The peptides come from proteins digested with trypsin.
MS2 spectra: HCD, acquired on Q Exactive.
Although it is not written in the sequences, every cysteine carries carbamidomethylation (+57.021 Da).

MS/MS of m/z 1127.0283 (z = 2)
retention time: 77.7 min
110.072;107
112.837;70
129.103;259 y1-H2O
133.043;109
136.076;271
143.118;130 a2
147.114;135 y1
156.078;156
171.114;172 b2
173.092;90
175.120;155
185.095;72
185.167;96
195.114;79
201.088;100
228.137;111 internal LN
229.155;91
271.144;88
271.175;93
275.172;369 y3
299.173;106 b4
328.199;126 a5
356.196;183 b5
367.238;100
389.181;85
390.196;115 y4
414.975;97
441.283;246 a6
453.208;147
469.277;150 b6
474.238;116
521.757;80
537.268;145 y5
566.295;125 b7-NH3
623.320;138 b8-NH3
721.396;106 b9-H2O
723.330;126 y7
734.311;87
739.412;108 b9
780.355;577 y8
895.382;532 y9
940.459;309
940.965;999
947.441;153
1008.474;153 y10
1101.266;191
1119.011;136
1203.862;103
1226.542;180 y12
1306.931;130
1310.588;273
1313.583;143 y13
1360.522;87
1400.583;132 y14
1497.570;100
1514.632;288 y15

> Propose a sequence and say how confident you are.
1. GLAGGLNGVNSSSMIDGGEFDGAK [99%]

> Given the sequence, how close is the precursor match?
Error +1.8 ppm vs. calculated m/z 1127.0262.